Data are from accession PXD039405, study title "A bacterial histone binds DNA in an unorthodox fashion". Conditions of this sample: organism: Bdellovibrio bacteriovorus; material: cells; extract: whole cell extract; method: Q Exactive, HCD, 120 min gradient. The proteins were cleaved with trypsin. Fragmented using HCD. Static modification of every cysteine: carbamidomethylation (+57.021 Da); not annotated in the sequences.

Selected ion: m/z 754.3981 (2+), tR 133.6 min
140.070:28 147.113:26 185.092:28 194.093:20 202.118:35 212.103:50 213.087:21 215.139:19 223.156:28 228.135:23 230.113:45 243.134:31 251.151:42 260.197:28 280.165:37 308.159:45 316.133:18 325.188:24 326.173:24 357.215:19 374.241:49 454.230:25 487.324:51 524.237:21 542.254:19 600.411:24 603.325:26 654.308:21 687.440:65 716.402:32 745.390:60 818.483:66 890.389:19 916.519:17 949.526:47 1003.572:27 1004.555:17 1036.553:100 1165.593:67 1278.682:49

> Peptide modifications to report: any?
Negative.

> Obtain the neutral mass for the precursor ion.
A neutral mass of 1506.782 Da follows from (m/z − 1.00728) × 2.

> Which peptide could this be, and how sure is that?
QTLESMMSLLNLK
Conf.: 0.99

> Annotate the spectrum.
- 147.113: y1
- 260.197: y2
- 374.241: y3
- 487.324: y4
- 600.411: y5
- 687.440: y6
- 818.483: y7
- 949.526: y8
- 1036.553: y9
- 1165.593: y10
- 1278.682: y11
- 230.113: b2
- 357.215: y3-NH3
- 212.103: b2-H2O
- 213.087: b2-NH3
- 325.188: b3-H2O
- 326.173: b3-NH3
- 454.230: b4-H2O
- 202.118: a2
- 745.390: precursor-H2O^2
- 215.139: TL internal
- 228.135: LN internal
- 243.134: LE internal

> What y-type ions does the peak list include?
y1, y2, y3, y4, y5, y6, y7, y8, y9, y10 and y11.

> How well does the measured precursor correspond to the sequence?
By calculation the m/z is 754.3966, which means an error of +2.0 ppm.

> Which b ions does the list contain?
b2.